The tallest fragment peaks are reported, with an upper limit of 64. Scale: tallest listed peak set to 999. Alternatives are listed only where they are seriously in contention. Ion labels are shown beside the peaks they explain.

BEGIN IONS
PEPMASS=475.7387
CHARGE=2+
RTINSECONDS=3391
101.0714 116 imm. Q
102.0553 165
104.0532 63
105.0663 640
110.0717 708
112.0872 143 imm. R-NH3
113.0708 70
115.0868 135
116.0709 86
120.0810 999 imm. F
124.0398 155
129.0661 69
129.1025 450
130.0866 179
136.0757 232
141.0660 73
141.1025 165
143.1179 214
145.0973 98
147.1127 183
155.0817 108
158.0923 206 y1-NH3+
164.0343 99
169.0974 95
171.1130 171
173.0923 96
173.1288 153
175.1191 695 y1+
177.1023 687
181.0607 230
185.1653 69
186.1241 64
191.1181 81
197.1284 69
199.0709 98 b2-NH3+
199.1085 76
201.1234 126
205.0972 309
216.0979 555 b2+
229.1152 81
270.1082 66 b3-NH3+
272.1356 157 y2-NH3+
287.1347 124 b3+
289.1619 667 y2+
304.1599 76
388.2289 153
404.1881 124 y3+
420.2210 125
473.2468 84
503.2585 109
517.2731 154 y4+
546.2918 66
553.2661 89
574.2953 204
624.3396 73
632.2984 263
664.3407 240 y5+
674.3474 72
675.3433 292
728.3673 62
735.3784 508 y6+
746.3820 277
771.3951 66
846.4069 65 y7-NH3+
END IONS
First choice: SQAFIDNR - 0.99
Modifications: none
Molecular formula: C40H63N13O14
Mass error: +1.2 ppm
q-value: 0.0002
From protein: Chaperone SurA (surA, Q7WG19)
Residues: 500-507
Observed mass: 949.463 Da
Residues whose order the peaks leave open: S1-Q2

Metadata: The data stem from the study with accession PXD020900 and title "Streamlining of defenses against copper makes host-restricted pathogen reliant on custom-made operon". The sample was prepared from Bordetella bronchiseptica. Experimental condition: material: cells; medium: Stainer-Scholte medium. Proteins were proteolysed with trypsin. MS instrument: Q Exactive.